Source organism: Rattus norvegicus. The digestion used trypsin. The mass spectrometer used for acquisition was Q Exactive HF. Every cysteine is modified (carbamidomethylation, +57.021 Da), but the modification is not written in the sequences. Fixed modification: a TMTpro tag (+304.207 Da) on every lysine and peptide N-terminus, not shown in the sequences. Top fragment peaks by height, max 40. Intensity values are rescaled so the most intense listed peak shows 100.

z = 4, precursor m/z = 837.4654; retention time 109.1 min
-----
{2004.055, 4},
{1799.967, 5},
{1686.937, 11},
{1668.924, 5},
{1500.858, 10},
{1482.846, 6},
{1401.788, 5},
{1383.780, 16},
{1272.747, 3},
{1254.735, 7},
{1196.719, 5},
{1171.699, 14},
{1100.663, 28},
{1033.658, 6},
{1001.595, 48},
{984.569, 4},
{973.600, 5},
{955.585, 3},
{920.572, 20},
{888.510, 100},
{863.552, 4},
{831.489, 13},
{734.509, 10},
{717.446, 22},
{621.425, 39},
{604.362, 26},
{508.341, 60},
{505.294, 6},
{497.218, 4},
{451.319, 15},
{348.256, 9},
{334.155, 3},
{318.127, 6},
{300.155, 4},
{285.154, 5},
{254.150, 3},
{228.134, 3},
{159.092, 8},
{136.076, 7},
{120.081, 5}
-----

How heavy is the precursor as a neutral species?
By the relation M = (m/z − 1.00728) × 4, M is 3345.832 Da.

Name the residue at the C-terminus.
Lysine, i.e. K.

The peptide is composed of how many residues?
Peptide length = 24 residues.

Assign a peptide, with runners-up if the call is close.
{"EAVLNGLVATEVWMWFYIGEIIGK": "90%", "EAVLNGLVATEVWMWFYIGEILGK": "5%"}
The I/L forms fit the peaks equally well.

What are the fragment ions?
451.319 y1, 508.341 y2, 621.425 y3, 734.509 y4, 863.552 y5, 920.572 y6, 1033.658 y7, 1196.719 y8, 505.294 b2, 604.362 b3, 717.446 b4, 831.489 b5, 888.510 b6, 1001.595 b7, 1100.663 b8, 1171.699 b9, 1272.747 b10, 1401.788 b11, 1500.858 b12, 1686.937 b13, 2004.055 b15, 984.569 b7-NH3, 1254.735 b10-H2O, 1383.780 b11-H2O, 1482.846 b12-H2O, 1668.924 b13-H2O, 1799.967 b14-H2O, 973.600 a7, 228.134 internal-LN, 285.154 internal-LNG, 300.155 internal-IGE, 318.127 internal-WM, 334.155 internal-WF, 497.218 internal-WFY, 120.081 F immonium, 136.076 Y immonium, 159.092 W immonium

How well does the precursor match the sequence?
theoretical_mz=837.4656; error=-0.2 ppm.

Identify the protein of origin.
ATP synthase F(0) complex subunit g, mitochondrial (Atp5mg, Q6PDU7), residues 72 to 95; the same sequence is also encoded elsewhere (other genes: 1).